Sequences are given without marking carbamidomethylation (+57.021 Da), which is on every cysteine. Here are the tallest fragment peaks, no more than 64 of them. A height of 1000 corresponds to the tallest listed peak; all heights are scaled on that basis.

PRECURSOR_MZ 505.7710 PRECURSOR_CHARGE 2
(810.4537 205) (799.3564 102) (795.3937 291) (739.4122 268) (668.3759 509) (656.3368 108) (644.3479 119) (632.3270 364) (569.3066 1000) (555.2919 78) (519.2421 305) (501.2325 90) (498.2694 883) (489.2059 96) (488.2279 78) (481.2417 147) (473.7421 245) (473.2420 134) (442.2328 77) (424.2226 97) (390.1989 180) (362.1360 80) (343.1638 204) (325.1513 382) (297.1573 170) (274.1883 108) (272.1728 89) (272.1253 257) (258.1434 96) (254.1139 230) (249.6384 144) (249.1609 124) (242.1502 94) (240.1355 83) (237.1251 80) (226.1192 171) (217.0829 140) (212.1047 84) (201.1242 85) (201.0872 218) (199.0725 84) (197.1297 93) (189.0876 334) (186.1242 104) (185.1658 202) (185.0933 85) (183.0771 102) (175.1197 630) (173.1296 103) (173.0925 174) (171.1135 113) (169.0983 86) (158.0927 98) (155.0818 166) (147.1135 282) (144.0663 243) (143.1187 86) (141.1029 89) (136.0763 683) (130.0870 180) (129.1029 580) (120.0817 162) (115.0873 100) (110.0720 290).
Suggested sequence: EAAAVAPPER
How sure: high
Runners-up: none close
Modified residues: none
Chemical formula: C43H71N13O15
Monoisotopic mass: 1009.5193 Da
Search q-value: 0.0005
Protein match: Neurabin-2 (PPP1R9B, Q96SB3)
Protein positions: 355-364
Neutral mass: 1009.527 Da
Identified fragments: internal AP-CO = 141.1029, internal AV-CO = 143.1187, y1-NH3 = 158.0927, internal AP = 169.0983, internal AV = 171.1135, a2 = 173.0925, y1 = 175.1197, b2-H2O = 183.0771, b2 = 201.0872, internal AAV = 242.1502, b3-H2O = 254.1139, b3 = 272.1253, b4-H2O = 325.1513, b4 = 343.1638, b5-H2O = 424.2226, b5 = 442.2328, y4-NH3 = 481.2417, y4 = 498.2694, y5 = 569.3066, y6 = 668.3759, y7 = 739.4122, y8 = 810.4537

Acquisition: Derived from Homo sapiens. Protease used: trypsin. Fragmentation by HCD; spectra measured on Q Exactive.